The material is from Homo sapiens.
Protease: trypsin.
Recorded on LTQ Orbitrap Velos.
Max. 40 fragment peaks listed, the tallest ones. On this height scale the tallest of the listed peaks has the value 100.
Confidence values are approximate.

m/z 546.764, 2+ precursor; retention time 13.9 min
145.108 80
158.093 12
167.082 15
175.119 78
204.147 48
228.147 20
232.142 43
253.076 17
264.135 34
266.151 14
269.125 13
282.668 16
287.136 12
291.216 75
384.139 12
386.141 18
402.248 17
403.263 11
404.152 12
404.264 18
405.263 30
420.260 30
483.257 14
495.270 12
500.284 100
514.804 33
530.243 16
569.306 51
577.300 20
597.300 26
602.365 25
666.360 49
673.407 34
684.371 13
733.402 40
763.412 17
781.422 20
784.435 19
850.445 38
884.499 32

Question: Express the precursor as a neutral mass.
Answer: From (m/z − 1.00728) × 2 we get 1091.513 Da.

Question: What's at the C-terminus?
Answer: That is arginine (R).

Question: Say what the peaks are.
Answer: 175.119 -> y1 +R, 500.284 -> y4 +PVE, 232.142 -> b1 +[+144.1021]-S, 158.093 -> y1-NH3, 287.136 -> y2-NH3, 483.257 -> y4-NH3, 569.306 -> y5-H3PO4, 666.360 -> y6-H3PO4, 763.412 -> y7-H3PO4, 495.270 -> b4-H3PO4, 204.147 -> a1, 145.108 -> cleaved tag

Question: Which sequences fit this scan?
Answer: [+144.1021]-SPPS[+79.9663]PVER
Conf.: 95%